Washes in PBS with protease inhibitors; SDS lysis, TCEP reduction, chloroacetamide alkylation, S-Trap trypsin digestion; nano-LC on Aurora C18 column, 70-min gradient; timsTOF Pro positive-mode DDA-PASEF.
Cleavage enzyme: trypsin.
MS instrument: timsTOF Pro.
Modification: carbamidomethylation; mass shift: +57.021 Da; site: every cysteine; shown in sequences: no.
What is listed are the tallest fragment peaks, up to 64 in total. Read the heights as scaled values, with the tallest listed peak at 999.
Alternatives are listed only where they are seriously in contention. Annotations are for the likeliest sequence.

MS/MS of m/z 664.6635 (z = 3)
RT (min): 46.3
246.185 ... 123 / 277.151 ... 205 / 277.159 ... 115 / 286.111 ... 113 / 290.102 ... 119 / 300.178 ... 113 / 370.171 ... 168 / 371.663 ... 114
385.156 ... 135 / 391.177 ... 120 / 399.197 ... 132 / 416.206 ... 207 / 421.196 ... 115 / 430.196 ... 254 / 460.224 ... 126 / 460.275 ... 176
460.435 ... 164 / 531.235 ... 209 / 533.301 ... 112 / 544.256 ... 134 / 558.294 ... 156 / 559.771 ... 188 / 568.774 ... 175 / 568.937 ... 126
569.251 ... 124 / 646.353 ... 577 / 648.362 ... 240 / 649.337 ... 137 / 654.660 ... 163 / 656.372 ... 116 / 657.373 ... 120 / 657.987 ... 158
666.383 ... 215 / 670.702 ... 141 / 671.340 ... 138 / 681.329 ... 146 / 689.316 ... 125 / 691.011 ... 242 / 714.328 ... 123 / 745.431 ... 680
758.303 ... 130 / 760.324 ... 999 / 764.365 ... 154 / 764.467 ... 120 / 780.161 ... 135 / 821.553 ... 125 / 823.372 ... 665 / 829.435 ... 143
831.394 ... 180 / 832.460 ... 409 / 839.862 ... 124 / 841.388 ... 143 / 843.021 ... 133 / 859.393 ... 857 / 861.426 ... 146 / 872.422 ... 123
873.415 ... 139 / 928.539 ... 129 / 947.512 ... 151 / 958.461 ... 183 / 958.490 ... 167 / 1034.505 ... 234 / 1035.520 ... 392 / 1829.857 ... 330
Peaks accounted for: {"y2": 246.185, "y4": 460.275, "y5": 646.353, "y6": 745.431, "y7": 832.460, "y9": 1034.505, "b5": 544.256, "b7": 760.324, "b8": 859.393, "b8++": 430.196, "b9": 958.461, "y10-H2O++": 558.294, "b7-H2O++": 371.663, "b8-H2O": 841.388, "b8-H2O++": 421.196, "a8": 831.394}
Candidates, best first:
1) YHVGSSEVVSDSVWVDVK | near certain
Mods: none
Elemental formula: C89H134N22O30
Cleavages seen: 9 of 17
Stretches of unproven order: Y1-S5, S6-E7, S10-D11, V15-D16, V17-K18